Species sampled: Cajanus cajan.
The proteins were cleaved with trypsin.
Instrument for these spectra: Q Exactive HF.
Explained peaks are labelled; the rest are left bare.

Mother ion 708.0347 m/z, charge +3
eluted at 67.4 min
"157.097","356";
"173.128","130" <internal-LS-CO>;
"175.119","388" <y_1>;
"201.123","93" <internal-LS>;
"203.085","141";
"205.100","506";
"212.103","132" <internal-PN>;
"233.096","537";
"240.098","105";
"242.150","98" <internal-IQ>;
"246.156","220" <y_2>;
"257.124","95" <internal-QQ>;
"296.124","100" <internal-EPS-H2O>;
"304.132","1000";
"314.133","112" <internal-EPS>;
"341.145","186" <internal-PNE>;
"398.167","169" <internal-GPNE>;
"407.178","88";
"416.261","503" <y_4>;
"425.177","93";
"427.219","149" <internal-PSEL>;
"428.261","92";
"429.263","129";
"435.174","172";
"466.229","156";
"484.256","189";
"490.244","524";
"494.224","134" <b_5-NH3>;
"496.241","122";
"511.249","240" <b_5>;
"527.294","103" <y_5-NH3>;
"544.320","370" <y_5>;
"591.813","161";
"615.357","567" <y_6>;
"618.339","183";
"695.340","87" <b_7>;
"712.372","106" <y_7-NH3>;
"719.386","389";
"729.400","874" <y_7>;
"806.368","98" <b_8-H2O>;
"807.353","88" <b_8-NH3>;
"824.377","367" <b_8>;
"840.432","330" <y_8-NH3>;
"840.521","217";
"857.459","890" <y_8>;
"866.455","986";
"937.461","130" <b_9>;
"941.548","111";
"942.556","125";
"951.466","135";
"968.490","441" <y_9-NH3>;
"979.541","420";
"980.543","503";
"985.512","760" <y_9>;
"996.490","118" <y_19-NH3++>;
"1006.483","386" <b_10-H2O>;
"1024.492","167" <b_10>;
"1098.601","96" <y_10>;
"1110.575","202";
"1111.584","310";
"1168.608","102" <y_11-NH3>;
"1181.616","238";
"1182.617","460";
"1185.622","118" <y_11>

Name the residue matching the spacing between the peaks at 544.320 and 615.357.
The gap equals 71.037 and corresponds to alanine (A), which has a residue mass of 71.037.

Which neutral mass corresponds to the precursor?
2121.082 Da, which is the difference m/z − 1.00728 multiplied by 3.

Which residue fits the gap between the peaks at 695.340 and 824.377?
A difference of 129.037 is observed; it matches glutamate (E), residue mass 129.043.

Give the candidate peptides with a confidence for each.
IGPNEPSELSIQQNAQGLAR
Confidence in the match: 99%

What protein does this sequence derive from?
Fructose-bisphosphate aldolase (KK1_006127, A0A151U2K0), residues 149 to 168 (not unique: other genes encoding it, 1).

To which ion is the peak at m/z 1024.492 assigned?
m/z 1024.492 corresponds to b_10, i.e. the first 10 residues (IGPNEPSELS), charge 1+.

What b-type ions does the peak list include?
b5, b7, b8, b9 and b10.

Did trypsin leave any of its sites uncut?
The peptide contains none.